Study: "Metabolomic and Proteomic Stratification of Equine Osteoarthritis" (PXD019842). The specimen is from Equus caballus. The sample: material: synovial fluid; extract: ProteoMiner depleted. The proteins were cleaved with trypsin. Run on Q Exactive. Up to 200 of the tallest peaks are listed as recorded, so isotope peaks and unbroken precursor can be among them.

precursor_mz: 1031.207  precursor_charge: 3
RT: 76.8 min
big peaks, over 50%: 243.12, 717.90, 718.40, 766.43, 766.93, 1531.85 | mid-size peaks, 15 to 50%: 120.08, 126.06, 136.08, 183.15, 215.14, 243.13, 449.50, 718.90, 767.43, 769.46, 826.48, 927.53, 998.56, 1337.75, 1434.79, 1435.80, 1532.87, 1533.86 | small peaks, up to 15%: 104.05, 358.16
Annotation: 766.43 [y15 2+], 717.90 [y14 2+], 718.40 [y14 2+ iso1], 766.93 [y15 2+ iso1], 1531.85 [y15], 826.48 [y8], 767.43 [y15 2+ iso2], 769.46 [y7], 1435.80 [y14 iso1], 1337.75 [y13], 1434.79 [y14], 927.53 [y9], 998.56 [y10], 718.90 [y14 2+ iso2], 215.14 [a2], 243.13 [b2], 104.05 [immonium M], 358.16 [internal-LED]
Proposed sequence: ELTLEDLEVTGTMQPPPLEATGPPLSSLR
Confidence: very likely
PTMs: none | Elemental formula: C135H223N33O47S | Theoretical neutral mass: 3090.5795 Da | Explained intensity: 74% | Cleavages seen: 8 of 28 | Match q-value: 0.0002 | Protein match: Monocyte differentiation antigen CD14 (CD14, Q9TTT3) | Position in protein: 117-145 | Neutral mass: 3090.599 Da